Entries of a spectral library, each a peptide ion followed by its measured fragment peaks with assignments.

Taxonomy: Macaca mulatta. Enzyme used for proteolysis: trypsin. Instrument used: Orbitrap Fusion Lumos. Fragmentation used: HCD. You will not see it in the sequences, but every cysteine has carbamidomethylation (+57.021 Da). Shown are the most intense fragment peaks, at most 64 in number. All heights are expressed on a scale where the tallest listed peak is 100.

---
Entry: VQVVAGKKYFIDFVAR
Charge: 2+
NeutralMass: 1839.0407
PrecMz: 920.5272
moz: [153.332,168.067,175.118,178.199,178.218,186.074,204.087,228.135,247.991,290.090,327.204,492.299,521.456,554.445,804.917,1030.543,1122.555,1123.561,1158.633,1159.620,1343.741,1344.762,1403.679,1414.791,1612.929]
h: [6.0,8.4,8.1,24.7,100.0,6.6,6.3,36.7,7.1,8.7,21.9,8.8,8.1,9.5,14.1,16.1,10.9,15.2,21.4,12.5,22.0,17.8,21.6,22.0,11.9]
label: [null,null,"y1",null,null,null,null,"b2",null,null,"b3","y4",null,null,null,"y8",null,null,"y9",null,"y11",null,null,"y12","y14"]
Est. probability: 99%

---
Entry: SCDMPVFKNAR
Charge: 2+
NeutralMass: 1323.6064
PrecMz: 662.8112
moz: [129.102,143.118,159.091,171.112,175.119,178.217,244.092,248.070,272.088,286.139,301.114,303.166,306.160,360.199,363.097,381.663,416.245,437.200,481.765,488.294,507.706,561.241,561.572,561.907,562.238,563.226,567.245,574.258,606.255,612.277,619.271,623.289,624.281,624.595,624.928,625.264,630.338,631.279,632.798,635.361,635.783,644.795,653.306,656.331,656.947,693.295,734.429,762.318,777.826,786.333,814.455,831.480,841.356,841.853,850.357,877.345,907.875,927.873,936.387,953.451,962.520,1014.400,1077.544,1142.456]
h: [9.5,5.1,5.0,7.7,12.7,10.1,6.5,10.7,17.2,8.0,10.6,10.8,5.1,5.3,72.9,4.8,16.5,10.2,9.7,7.8,9.3,6.2,16.9,12.7,5.5,9.1,4.7,8.4,6.9,8.0,6.2,17.1,5.8,17.2,19.5,11.2,4.6,23.7,4.8,14.4,21.6,8.9,24.4,4.6,4.9,14.2,7.9,42.4,5.7,23.7,4.8,100.0,5.1,15.6,7.2,34.8,9.4,9.1,32.3,4.8,14.3,29.9,24.0,14.7]
label: [null,null,null,null,"y1",null,null,"b2",null,null,null,null,null,"y3","b3",null,"y7²⁺",null,"y8²⁺","y4",null,null,null,null,null,null,"b10-NH3²⁺",null,null,null,null,null,null,null,null,null,null,null,null,"y5",null,null,null,null,null,null,"y6",null,null,null,"y7-NH3","y7",null,null,null,null,null,null,null,null,"y8",null,"y9",null]
Est. probability: 99%

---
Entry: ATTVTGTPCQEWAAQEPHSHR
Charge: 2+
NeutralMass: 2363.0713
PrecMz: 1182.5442
moz: [162.370,173.128,175.119,178.208,178.228,201.123,204.087,238.119,256.129,284.162,312.181,355.199,386.152,399.210,515.186,596.305,614.317,633.323,762.366,772.311,866.884,890.429,891.454,917.415,945.910,961.461,996.440,1032.501,1046.456,1100.453,1173.542,1218.579,1347.628,1475.666,1558.649,1732.756,1890.835,1991.878,1992.843]
h: [4.0,5.5,19.6,67.1,9.9,6.7,9.0,12.5,18.9,8.9,7.9,12.3,8.3,15.7,8.9,9.5,14.2,73.9,21.7,5.7,51.9,22.5,5.9,7.3,7.0,39.4,13.1,29.5,6.3,7.1,25.0,32.5,20.2,9.3,6.2,100.0,15.6,15.0,8.3]
label: [null,"TV-CO internal","y1",null,null,"TV internal",null,null,"b3-H2O",null,"y2","b4-H2O","PCQ internal","y3",null,null,"b7-H2O","y5","y6","PCQEWA internal","y14²⁺","y7",null,"y15²⁺","y16²⁺","y8","y17²⁺","y9",null,null,"precursor-H2O²⁺","y10","y11","y12",null,"y14","y16","y17",null]
Est. probability: 99%

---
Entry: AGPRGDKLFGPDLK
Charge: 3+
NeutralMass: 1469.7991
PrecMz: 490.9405
moz: [129.066,129.102,130.086,147.113,178.215,213.087,233.165,242.187,243.171,260.197,261.165,270.109,277.656,306.167,332.679,341.686,355.199,375.226,375.717,380.711,383.193,384.231,389.223,398.228,415.220,417.178,449.252,457.765,471.762,472.273,484.940,485.264,486.274,500.270,502.268,529.299,530.296,554.272,570.318,571.296,583.808,592.316,597.308,606.313,611.325,640.345,648.857,658.358,662.856,665.343,671.870,676.367,682.363,684.359,700.892,767.453,777.436,789.450,795.446,799.441,829.437,914.520,942.510,999.542]
h: [3.8,47.8,17.9,40.3,7.8,14.6,12.4,9.6,3.4,100.0,3.2,26.4,8.0,4.0,3.7,9.2,7.9,3.7,3.2,4.1,5.2,35.0,50.1,49.9,5.3,12.8,3.3,32.6,16.0,22.2,3.3,6.1,5.7,4.9,10.5,58.4,13.7,34.8,4.8,16.5,3.3,4.3,8.8,87.0,6.1,4.5,11.1,4.6,7.6,3.3,7.1,94.3,74.0,5.0,5.0,8.4,5.0,13.2,20.1,3.2,3.7,3.6,10.7,4.2]
label: ["b2","y1-H2O","y1-NH3","y1",null,"PD internal",null,"y2-H2O","y2-NH3","y2",null,"GPD internal",null,null,"b7-H2O²⁺","b7²⁺",null,"y3",null,null,"GPDL internal",null,"b8-H2O²⁺","b8²⁺",null,"FGPD internal",null,null,"b9²⁺","y4","precursor-H2O³⁺","precursor-NH3³⁺",null,"b10²⁺",null,"y5",null,"b6",null,null,null,null,"b12-H2O²⁺","b12²⁺",null,null,null,"y6-H2O","b13²⁺","b7-NH3","y12²⁺","y6","b7",null,null,"a8","b8-H2O","y7","b8",null,null,"a9","b9","b10"]
Est. probability: 99%